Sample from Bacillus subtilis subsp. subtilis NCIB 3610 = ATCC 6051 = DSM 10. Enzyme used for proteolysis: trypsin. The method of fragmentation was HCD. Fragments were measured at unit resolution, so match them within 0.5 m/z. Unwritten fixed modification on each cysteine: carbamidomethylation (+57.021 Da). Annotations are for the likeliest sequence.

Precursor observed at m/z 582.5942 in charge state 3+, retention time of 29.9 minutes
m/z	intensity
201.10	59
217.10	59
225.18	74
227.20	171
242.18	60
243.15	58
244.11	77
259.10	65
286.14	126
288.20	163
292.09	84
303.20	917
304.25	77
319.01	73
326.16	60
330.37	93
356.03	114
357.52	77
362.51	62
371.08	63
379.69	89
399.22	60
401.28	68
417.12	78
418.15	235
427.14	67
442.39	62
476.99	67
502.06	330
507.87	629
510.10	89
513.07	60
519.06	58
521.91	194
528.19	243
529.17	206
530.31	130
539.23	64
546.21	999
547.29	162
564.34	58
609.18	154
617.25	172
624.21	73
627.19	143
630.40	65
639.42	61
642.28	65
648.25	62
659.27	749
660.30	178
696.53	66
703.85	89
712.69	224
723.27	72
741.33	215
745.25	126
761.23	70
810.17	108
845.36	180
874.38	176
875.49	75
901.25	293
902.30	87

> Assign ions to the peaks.
* 286.14 = y2-NH3
* 303.20 = y2
* 330.37 = y5++
* 371.08 = b7++
* 418.15 = y3
* 427.14 = b4
* 510.10 = b5-H2O
* 528.19 = b5
* 546.21 = y4
* 547.29 = y4 iso1
* 609.18 = b6-H2O
* 627.19 = b6
* 642.28 = y5-NH3
* 659.27 = y5
* 723.27 = b7-H2O
* 741.33 = b7
* 845.36 = y6
* 901.25 = b8
* 902.30 = b8 iso1

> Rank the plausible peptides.
SDSHTVNCWLQDQR - 99%

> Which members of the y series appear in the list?
y2, y3, y4, y5 and y6.